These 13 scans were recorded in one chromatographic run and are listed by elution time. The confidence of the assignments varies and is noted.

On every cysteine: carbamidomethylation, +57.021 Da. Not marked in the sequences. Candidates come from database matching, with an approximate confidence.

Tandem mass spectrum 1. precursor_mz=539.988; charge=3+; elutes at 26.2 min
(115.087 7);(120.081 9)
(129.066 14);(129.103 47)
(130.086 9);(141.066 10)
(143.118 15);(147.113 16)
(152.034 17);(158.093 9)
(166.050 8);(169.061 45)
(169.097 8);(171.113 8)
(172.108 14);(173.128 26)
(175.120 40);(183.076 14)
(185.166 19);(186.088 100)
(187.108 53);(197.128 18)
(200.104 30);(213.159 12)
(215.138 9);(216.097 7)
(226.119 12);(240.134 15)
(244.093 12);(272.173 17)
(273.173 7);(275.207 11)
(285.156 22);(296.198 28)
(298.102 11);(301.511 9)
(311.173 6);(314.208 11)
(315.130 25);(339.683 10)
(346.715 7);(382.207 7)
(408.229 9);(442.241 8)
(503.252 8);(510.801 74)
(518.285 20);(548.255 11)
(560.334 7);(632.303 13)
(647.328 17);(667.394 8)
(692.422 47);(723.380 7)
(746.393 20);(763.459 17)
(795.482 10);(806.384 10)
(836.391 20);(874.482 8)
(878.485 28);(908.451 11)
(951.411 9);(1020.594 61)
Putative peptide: unknown

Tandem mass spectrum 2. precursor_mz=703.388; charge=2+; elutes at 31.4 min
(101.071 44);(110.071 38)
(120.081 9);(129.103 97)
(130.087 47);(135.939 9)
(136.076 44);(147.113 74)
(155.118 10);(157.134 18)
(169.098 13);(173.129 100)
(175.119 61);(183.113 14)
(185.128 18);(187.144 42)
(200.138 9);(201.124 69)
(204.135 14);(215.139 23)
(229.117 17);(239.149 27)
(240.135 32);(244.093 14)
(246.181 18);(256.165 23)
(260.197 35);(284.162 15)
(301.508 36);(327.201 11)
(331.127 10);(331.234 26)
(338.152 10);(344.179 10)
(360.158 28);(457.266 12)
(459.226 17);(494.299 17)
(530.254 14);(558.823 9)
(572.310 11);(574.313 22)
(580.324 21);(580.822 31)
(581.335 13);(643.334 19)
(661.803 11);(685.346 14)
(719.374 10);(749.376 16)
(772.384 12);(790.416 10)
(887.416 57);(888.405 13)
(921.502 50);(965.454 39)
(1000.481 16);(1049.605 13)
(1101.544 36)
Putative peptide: LDQKGQELYAIK
Reliability: very likely
Intensity explained: 38%
Cleavages seen: 7 of 11
Source protein: ABC transporter ATP-binding protein (OGH68_23885, A0ABY6IB22)
Order not fixed by the main ion series: L1-D2, G5-L8
Peaks accounted for: Q immonium = 101.07 | y1-H2O = 129.10 | y1-NH3 = 130.09 | Y immonium = 136.08 | y1 = 147.11 | a2 = 201.12 | b2 = 229.12 | y2 = 260.20 | y3 = 331.23 | y4 = 494.30 | y10-H2O++ = 580.32 | y10-NH3++ = 580.82 | y8 = 921.50 | y9 = 1049.61

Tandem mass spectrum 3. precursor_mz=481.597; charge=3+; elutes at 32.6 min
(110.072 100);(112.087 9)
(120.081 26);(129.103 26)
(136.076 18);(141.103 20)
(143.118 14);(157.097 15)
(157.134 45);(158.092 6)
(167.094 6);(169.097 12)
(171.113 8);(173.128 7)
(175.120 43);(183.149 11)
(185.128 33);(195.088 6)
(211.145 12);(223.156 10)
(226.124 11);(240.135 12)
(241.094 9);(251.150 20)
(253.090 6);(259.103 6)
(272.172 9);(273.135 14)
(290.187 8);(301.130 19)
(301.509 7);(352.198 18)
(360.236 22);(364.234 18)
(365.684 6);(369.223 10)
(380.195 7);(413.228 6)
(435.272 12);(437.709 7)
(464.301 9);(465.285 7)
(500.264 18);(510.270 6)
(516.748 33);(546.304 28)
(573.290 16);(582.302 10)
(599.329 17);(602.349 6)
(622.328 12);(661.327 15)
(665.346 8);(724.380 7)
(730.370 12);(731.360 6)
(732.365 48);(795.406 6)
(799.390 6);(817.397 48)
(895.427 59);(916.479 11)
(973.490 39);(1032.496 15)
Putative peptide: unknown
Part of the spectrum fits: VGGGSLGVSMVSHTR, charge 3, m/z 481.92; its peaks: b2 = 157.10 | y1 = 175.12 | y3 = 413.23 | y5 = 599.33 | y6 = 730.37 | y7 = 817.40 | y9 = 973.49

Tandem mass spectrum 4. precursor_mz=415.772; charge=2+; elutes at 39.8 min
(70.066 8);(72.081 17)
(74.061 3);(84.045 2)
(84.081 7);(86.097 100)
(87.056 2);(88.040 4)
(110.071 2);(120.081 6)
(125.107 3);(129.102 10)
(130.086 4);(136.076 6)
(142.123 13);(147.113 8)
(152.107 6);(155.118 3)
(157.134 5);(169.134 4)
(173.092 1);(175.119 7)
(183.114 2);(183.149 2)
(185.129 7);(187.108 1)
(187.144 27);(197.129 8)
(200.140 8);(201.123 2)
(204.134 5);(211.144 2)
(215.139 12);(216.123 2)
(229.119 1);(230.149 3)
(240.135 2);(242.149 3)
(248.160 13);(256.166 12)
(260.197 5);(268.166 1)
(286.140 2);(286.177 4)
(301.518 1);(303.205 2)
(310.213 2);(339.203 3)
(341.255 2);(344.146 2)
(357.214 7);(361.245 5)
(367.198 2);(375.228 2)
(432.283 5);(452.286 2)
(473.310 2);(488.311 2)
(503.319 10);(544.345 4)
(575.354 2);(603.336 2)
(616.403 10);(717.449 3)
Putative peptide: LTLAAITK
Reliability: near certain
Intensity explained: 64%
Cleavages seen: 7 of 7
Source protein: GatB/YqeY domain-containing protein (OGH68_20005, A0ABY6IC18)
Order not fixed by the main ion series: none
Peaks accounted for: T immonium = 74.06 | K-NH3 immonium = 84.08 | L/I immonium = 86.10 | y1-H2O = 129.10 | y1-NH3 = 130.09 | y1 = 147.11 | internal LA-CO = 157.13 | internal LA = 185.13 | a2 = 187.14 | b2-H2O = 197.13 | b2 = 215.14 | y2-H2O = 230.15 | y2 = 248.16 | internal LAA = 256.17 | internal TLA-H2O = 268.17 | internal TLA = 286.18 | b3-H2O = 310.21 | internal TLAA = 357.21 | y3 = 361.25 | y4 = 432.28 | b5-H2O = 452.29 | y5 = 503.32 | y6 = 616.40 | y7 = 717.45
Looks chimeric with: DGLAGLVGK, charge 2, m/z 415.24; its peaks: y2 = 204.13 | b3 = 286.14 | y3 = 303.21 | y5 = 473.31 | y6 = 544.35

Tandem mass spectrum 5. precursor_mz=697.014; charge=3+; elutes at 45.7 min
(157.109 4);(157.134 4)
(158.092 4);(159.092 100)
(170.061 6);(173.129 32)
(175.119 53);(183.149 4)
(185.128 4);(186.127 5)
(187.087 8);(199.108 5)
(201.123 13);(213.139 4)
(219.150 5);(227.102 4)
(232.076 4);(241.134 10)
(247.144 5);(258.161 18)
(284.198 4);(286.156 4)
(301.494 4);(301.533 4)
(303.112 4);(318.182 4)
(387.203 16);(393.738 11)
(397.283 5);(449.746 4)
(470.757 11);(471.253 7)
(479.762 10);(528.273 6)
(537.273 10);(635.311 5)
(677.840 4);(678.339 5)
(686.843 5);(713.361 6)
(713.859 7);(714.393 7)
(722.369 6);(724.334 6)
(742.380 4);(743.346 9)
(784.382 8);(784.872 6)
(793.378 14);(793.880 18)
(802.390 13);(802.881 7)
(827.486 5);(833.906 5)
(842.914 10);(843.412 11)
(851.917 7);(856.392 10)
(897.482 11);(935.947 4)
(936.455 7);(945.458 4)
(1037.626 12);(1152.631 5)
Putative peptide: SLWVCAALDDGDREAVRR
Reliability: near certain
Intensity explained: 70%
Cleavages seen: 9 of 17
Order not fixed by the main ion series: S1-L2, A7-D9, G11-D12, R13-R17
Peaks accounted for: y1-H2O = 157.11 | internal AL-CO = 157.13 | y1-NH3 = 158.09 | W immonium = 159.09 | a2 = 173.13 | y1 = 175.12 | internal AL = 185.13 | b2 = 201.12 | internal CA = 232.08 | internal WV-CO = 258.16 | internal WV = 286.16 | internal CAA = 303.11 | b3 = 387.20 | y6++ = 393.74 | y8-H2O++ = 470.76 | y8-NH3++ = 471.25 | y8++ = 479.76 | y9-H2O++ = 528.27 | y9++ = 537.27 | y12-H2O++ = 677.84 | y12-NH3++ = 678.34 | y12++ = 686.84 | y13-H2O++ = 713.36 | y13-NH3++ = 713.86 | y13++ = 722.37 | y14-H2O++ = 793.38 | y14-H2O++ isotope = 793.88 | y14++ = 802.39 | y15-H2O++ = 842.91 | y15-NH3++ = 843.41 | y15++ = 851.92 | y16-H2O++ = 935.95 | y16-H2O++ isotope = 936.46

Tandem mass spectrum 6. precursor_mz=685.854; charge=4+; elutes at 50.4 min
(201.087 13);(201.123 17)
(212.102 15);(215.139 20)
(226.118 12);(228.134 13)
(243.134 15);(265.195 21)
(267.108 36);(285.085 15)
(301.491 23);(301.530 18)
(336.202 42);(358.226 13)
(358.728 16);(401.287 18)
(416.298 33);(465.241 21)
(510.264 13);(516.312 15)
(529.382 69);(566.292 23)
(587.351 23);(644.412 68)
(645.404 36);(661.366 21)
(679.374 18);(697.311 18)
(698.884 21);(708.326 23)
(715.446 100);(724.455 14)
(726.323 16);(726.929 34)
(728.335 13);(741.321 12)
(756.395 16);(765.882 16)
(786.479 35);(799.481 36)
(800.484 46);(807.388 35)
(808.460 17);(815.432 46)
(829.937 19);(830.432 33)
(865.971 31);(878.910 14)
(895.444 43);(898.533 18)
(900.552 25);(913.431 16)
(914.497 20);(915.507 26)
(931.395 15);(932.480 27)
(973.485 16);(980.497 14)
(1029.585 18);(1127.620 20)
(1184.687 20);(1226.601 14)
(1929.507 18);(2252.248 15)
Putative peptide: unidentified

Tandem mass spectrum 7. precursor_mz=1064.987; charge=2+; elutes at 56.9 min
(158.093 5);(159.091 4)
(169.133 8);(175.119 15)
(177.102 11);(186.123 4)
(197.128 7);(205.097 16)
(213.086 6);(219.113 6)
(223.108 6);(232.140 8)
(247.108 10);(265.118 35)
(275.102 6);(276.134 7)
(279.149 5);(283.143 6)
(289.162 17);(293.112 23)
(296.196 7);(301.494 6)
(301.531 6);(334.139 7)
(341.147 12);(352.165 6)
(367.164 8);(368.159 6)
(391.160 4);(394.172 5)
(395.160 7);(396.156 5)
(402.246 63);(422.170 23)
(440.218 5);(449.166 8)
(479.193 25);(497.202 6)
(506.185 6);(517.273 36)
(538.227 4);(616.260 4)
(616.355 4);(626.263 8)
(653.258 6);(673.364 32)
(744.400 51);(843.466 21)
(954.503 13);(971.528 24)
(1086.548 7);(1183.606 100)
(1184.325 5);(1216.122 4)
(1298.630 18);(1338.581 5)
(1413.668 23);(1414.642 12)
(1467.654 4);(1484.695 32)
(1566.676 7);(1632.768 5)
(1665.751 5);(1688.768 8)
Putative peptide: unassigned

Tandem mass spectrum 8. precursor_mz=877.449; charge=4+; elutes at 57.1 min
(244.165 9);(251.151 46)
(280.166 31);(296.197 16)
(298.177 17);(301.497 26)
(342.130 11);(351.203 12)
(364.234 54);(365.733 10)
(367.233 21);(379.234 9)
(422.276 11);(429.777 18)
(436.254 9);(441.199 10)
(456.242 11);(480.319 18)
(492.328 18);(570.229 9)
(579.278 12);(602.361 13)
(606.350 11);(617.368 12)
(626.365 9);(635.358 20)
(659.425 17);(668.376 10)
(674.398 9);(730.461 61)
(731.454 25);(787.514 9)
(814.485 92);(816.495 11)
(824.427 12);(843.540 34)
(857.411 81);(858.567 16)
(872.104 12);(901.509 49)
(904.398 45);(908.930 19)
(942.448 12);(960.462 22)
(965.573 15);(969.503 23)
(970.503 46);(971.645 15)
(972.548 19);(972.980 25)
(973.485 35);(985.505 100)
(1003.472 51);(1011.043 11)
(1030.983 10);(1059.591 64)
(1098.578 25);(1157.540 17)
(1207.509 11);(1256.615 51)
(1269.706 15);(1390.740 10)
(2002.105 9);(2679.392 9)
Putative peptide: no reliable match

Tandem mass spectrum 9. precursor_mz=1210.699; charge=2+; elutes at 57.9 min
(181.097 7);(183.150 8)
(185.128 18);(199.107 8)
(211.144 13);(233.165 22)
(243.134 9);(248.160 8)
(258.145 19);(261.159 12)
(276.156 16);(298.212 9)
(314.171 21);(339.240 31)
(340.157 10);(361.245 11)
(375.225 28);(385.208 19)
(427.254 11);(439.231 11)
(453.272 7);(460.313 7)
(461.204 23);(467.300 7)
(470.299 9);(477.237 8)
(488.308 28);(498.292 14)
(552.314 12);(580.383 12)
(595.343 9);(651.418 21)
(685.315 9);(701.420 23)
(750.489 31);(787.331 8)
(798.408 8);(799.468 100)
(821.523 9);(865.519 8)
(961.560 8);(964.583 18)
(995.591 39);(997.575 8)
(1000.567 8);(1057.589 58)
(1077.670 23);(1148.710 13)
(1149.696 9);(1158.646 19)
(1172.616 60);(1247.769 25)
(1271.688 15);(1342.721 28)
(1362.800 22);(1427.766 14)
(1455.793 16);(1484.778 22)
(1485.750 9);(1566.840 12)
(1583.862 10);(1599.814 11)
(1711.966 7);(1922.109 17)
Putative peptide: unassigned
Part of the spectrum fits: FLTDPTFDGPGDYPVPGGQVLTK, charge 2, m/z 1211.11; its peaks: y2 = 248.16 | b2 = 261.16 | y3 = 361.25 | y4 = 460.31 | b4 = 477.24 | y8 = 799.47 | y10 = 995.59 | y11 = 1158.65 | y15 = 1484.78

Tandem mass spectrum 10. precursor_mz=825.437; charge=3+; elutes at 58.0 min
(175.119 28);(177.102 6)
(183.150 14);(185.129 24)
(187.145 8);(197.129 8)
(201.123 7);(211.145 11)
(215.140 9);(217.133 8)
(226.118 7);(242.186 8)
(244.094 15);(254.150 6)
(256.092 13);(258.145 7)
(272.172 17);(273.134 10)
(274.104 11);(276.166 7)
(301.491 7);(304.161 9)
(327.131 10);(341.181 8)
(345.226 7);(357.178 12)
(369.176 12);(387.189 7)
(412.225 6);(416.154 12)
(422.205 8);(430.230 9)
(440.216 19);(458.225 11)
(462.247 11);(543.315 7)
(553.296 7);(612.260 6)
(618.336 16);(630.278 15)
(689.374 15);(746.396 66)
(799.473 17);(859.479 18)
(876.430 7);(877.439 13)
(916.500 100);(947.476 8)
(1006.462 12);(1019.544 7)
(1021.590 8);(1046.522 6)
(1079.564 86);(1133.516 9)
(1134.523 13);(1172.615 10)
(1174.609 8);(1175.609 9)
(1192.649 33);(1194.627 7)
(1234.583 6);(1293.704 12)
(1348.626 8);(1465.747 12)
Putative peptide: no peptide assigned

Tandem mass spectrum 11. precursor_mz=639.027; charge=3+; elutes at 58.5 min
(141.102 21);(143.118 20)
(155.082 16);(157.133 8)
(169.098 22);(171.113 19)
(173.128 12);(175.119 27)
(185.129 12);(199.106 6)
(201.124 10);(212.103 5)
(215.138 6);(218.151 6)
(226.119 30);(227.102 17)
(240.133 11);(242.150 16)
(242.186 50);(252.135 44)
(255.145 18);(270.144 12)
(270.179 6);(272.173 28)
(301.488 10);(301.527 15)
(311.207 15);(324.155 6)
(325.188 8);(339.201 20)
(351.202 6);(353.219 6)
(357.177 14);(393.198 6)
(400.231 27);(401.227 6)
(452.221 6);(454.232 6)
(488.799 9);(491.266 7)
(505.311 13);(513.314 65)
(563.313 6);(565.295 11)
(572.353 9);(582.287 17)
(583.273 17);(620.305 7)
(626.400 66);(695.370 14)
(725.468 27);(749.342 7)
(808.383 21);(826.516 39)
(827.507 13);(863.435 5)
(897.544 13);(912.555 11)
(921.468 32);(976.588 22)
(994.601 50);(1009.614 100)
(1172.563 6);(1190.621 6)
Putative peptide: none found

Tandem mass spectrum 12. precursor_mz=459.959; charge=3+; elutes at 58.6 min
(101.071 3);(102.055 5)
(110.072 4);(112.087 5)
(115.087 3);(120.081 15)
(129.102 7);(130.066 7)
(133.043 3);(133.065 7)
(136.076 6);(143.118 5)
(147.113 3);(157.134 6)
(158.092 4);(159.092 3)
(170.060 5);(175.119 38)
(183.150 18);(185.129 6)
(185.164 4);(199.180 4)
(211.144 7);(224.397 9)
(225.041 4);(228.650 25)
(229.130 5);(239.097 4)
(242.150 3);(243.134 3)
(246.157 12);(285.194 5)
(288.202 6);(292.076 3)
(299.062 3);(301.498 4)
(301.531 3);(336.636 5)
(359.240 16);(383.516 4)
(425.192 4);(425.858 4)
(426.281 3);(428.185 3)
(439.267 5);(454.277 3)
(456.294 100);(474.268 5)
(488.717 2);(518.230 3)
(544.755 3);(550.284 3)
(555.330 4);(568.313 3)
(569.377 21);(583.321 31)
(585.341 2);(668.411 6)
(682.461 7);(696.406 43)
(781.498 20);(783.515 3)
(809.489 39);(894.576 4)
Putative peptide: RPSLELLLPIAR
Reliability: near certain
Intensity explained: 72%
Cleavages seen: 8 of 11
Source protein: XRE family transcriptional regulator (OGH68_34450, A0ABY6IGC2)
Order not fixed by the main ion series: R1-L4
Peaks accounted for: E immonium = 102.06 | R-NH3 immonium = 112.09 | internal IA-CO = 157.13 | y1-NH3 = 158.09 | y1 = 175.12 | internal LP-CO = 183.15 | internal IA = 185.13 | internal LP = 211.14 | y4++ = 228.65 | y2-NH3 = 229.13 | internal LE = 243.13 | y2 = 246.16 | y5++ = 285.19 | y3 = 359.24 | a4 = 426.28 | y4-NH3 = 439.27 | b4 = 454.28 | y4 = 456.29 | y5 = 569.38 | b5 = 583.32 | a6 = 668.41 | y6 = 682.46 | b6 = 696.41 | a7 = 781.50 | b7 = 809.49

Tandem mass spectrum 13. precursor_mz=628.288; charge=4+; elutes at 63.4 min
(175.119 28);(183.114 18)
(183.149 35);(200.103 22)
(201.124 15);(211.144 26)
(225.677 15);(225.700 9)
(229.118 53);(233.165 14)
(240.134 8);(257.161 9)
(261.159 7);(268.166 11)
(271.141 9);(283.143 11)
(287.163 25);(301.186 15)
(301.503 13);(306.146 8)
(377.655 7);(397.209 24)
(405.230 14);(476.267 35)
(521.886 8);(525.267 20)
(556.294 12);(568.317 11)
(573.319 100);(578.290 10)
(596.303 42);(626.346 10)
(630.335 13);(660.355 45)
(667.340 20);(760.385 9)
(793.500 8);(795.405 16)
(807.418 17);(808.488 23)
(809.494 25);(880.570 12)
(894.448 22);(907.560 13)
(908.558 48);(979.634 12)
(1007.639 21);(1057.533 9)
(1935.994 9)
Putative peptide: no peptide assigned

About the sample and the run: Sample: Streptomyces peucetius subsp. caesius. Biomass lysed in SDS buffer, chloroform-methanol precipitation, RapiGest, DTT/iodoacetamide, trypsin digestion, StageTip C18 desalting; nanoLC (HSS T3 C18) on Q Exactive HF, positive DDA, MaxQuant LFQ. The protein sample was treated with trypsin for digestion. The peptide ions were fragmented by HCD; the mass spectrometer was Q Exactive HF.